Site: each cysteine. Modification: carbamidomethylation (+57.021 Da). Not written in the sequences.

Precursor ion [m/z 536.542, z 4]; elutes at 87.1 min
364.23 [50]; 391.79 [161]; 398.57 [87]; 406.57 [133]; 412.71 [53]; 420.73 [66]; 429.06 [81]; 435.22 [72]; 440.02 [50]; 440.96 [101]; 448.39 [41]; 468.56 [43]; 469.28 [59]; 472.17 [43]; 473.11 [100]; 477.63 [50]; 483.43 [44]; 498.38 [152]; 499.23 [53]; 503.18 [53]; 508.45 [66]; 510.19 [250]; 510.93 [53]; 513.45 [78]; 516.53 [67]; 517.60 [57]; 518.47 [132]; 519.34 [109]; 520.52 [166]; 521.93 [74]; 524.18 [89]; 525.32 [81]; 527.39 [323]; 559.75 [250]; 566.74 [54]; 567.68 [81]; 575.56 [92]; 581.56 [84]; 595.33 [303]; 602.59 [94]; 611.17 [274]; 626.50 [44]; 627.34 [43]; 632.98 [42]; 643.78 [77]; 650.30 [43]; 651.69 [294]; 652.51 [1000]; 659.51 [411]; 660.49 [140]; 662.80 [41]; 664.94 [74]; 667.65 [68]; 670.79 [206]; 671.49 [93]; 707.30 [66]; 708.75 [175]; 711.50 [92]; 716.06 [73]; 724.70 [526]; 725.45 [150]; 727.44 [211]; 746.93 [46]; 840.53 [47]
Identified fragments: 510.19 is y9++ | 559.75 is y10++ +V | 595.33 is y11++ +A | 652.51 is y12++ +N | 473.11 is y13+++ +I | 727.44 is b6 | 840.53 is b7 +I
Suggested sequence: M(+15.99)NK(+8.01)TDLINAVAEQADLTK(+8.01)K(+8.01) (prob. 99%)
PTMs: oxidation on M1, a heavy SILAC label on K3, a heavy SILAC label on K18 and a heavy SILAC label on K19; Monoisotopic mass: 2142.1417 Da; Matched intensity: 26%; Protein: DNA-binding protein HU (hup, Q99U17); Observed mass: 2142.139 Da; Stretches of unproven order: M1-L6, A11-K19

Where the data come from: Taxonomy: Staphylococcus aureus subsp. aureus str. Newman. The digestion used trypsin. Peptide fragmentation: CID. Fragment masses are of low resolution, good to about 0.5 m/z.